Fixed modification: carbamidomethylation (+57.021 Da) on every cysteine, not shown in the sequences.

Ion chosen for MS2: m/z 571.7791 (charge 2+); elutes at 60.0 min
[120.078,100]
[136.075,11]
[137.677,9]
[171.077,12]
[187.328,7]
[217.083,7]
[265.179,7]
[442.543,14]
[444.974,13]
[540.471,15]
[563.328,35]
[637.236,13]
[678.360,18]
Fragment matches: {"y4": 563.328, "y5": 678.360, "b2": 217.083, "immonium F": 120.078}
Matches:
1) ESFTDFLQR (90%)
Calculated mass: 1141.5404 Da | Precursor error: +2.8 ppm | Backbone bonds with an ion: 3 of 8 | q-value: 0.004 | Source protein: Apolipoprotein N-acyltransferase (lnt, A0AA87NPI8) | Location: 296-304 | Precursor neutral mass: 1141.544 Da

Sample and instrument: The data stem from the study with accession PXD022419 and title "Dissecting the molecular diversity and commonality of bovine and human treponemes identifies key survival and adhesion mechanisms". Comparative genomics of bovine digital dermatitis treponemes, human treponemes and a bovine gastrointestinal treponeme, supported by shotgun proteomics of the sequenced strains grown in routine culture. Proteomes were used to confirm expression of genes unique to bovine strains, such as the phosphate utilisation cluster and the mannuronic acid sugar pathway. Sample conditions: material: cell pellet. Proteins were proteolysed with trypsin. Source instrument: Q Exactive.